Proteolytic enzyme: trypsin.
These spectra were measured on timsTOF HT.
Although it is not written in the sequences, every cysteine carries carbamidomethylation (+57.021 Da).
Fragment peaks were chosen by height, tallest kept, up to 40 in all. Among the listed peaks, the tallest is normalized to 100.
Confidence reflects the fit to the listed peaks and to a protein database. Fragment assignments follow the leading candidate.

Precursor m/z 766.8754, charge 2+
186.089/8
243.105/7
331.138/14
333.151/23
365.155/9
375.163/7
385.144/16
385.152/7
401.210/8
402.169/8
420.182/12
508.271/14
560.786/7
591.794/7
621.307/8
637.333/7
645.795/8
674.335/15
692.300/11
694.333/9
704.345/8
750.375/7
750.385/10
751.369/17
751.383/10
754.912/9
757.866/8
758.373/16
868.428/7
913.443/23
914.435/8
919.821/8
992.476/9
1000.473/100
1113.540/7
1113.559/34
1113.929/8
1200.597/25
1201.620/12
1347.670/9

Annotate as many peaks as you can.
y4 at 508.271; y6 at 750.375; y7 at 913.443; y8 at 1000.473; y9 at 1113.559; y10 at 1200.597; y11 at 1347.670; y11^2 at 674.335; b2 at 186.089; b3 at 333.151; b4 at 420.182; y10-18^2 at 591.794; precursor-18^2 at 757.866; precursor-17^2 at 758.373

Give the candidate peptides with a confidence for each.
ANFSISYNQFVDK (99%)

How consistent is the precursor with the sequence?
Taking 766.8726 as the calculated m/z, the error equals +3.6 ppm.

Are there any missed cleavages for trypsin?
There are none.

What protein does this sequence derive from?
DUF11 domain-containing protein (NEF87_004105, A0ABY6HWE5), residues 22 to 34.

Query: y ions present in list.
y4, y6, y7, y8, y9, y10 and y11.